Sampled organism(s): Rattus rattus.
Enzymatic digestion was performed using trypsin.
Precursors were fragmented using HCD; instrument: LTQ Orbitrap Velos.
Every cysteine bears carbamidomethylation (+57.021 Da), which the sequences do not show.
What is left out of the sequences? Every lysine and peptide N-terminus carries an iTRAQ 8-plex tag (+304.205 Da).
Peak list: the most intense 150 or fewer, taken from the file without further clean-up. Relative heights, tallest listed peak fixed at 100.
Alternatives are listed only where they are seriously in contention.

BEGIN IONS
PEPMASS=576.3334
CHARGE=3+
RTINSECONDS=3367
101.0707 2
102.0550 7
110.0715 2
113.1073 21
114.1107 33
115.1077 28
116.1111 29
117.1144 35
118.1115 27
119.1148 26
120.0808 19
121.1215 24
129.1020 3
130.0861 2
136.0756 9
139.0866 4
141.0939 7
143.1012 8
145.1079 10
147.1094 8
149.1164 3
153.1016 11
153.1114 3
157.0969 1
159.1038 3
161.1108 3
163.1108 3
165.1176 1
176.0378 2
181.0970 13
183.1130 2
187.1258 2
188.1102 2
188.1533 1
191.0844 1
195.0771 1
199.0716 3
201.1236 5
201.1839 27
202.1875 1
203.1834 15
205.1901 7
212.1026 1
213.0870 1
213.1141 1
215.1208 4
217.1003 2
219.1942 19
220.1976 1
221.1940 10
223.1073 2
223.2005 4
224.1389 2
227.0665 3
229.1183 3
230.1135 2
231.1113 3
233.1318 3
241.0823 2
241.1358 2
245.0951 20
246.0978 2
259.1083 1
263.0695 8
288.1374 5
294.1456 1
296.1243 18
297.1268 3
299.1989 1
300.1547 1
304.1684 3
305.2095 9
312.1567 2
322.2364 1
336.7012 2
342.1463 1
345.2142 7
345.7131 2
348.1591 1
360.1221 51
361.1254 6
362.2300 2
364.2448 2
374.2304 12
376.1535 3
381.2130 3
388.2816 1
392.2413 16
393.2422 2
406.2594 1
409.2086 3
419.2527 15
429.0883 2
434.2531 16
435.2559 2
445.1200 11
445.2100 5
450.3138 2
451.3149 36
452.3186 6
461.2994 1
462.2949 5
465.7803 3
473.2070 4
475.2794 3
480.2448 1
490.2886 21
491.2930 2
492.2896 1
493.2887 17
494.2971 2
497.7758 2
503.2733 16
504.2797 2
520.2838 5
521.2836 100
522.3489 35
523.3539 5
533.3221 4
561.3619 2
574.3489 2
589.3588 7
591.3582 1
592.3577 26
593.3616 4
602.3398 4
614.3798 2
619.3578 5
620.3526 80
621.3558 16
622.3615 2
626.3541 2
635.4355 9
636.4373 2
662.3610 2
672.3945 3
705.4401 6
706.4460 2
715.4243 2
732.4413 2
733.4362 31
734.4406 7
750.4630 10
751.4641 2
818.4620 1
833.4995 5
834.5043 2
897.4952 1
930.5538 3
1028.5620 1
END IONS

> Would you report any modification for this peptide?
Yes, namely oxidation on M6.

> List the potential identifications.
SEVLPM[+15.9949]DLAK
Match confidence: 0.99
Close rivals: n/a

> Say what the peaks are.
102.0550  Imm-E
113.1073  reporter
114.1107  reporter
115.1077  reporter
116.1111  reporter
117.1144  reporter
118.1115  reporter
119.1148  reporter
121.1215  reporter
201.1236  internal-EV-CO
217.1003  internal-PM[+15.9949]-CO
229.1183  internal-EV
245.0951  internal-PM[+15.9949]
246.0978  internal-PM[+15.9949]+i
263.0695  internal-M[+15.9949]D
300.1547  internal-DLA
305.2095  tag ion
360.1221  internal-PM[+15.9949]D
361.1254  internal-PM[+15.9949]D+i
364.2448  a_1
376.1535  internal-M[+15.9949]DL
392.2413  b_1
393.2422  b_1+i
451.3149  y_1
452.3186  y_1+i
465.7803  y_6-CH4SO(2+)
473.2070  internal-LPM[+15.9949]D
493.2887  a_2
494.2971  a_2+i
497.7758  y_6(2+)
503.2733  b_2-H2O
504.2797  b_2-H2O+i
521.2836  b_2
522.3489  y_2
523.3539  y_2+i
592.3577  a_3
593.3616  a_3+i
602.3398  b_3-H2O
620.3526  b_3
621.3558  b_3+i
622.3615  b_3+2i
635.4355  y_3
636.4373  y_3+i
705.4401  a_4
706.4460  a_4+i
715.4243  b_4-H2O
732.4413  y_4-H2O
733.4362  b_4
734.4406  b_4+i
750.4630  y_4
751.4641  y_4+i
833.4995  y_5-CH4SO
834.5043  y_5-CH4SO+i
897.4952  y_5
930.5538  y_6-CH4SO
1028.5620  b_7-CH4SO